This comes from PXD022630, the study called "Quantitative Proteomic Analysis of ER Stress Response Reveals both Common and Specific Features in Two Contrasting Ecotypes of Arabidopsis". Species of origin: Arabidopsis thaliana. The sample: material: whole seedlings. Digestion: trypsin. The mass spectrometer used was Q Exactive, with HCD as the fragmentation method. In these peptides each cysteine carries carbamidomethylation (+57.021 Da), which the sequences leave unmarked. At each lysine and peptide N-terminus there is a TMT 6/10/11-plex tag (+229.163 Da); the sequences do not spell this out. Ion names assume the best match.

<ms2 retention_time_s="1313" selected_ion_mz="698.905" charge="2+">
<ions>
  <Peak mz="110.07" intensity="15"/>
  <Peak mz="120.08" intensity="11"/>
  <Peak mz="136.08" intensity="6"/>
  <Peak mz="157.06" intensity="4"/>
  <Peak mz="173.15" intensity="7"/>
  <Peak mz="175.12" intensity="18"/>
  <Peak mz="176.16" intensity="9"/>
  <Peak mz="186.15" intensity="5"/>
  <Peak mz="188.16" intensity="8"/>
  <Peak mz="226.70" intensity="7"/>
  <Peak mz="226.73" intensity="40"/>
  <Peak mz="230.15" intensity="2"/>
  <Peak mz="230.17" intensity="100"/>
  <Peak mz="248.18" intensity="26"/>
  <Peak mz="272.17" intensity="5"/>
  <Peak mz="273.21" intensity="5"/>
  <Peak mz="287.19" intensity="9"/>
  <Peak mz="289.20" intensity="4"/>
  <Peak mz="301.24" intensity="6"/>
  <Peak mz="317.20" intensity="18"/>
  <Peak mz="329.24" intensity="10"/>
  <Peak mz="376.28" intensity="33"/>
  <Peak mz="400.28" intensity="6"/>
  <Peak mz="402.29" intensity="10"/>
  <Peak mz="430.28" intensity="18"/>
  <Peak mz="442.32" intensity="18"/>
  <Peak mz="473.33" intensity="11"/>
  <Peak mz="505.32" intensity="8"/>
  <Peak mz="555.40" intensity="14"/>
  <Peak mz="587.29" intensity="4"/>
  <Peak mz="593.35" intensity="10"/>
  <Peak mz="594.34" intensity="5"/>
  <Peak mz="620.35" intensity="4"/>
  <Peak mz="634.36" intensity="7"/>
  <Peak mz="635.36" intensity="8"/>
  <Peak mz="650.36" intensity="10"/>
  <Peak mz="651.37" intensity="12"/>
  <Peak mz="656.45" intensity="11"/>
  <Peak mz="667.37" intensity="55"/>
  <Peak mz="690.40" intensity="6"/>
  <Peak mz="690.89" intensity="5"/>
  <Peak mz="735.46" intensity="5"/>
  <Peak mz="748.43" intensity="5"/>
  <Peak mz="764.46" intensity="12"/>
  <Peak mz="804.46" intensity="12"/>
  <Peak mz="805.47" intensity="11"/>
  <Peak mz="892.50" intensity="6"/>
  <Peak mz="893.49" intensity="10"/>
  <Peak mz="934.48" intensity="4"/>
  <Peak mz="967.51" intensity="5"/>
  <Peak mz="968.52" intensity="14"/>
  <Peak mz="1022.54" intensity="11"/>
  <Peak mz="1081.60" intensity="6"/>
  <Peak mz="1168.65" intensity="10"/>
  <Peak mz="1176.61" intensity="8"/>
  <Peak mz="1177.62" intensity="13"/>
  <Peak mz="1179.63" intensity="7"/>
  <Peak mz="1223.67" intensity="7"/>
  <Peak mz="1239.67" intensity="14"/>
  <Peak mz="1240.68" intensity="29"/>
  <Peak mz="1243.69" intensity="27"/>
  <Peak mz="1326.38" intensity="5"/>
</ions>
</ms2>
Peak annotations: 376.28 = y1+ +K, 505.32 = y2+ +E, 634.36 = y3+ +E, 804.46 = y5+ +GI, 967.51 = y6+ +Y, 317.20 = b1+ +S, 430.28 = b2+ +L, 593.35 = b3+ +Y, 650.36 = b4+ +G, 892.50 = b6+ +IE, 289.20 = a1+, 402.29 = a2+, 690.40 = prec-NH3++, 136.08 = immonium Y, 230.17 = cleaved tag, 594.34 = b3+ 13C, 690.89 = prec-NH3++ 13C, 805.47 = y5+ 13C
Candidate: SLYGIEEK - 99%
PTMs: only the fixed ones; Molecular formula: C58[13C]8H107N11[15N]2O19; Monoisotopic mass: 1395.8015 Da; Explained intensity: 35%; Backbone bonds with an ion: 7 of 7; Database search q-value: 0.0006; Neutral mass: 1395.795 Da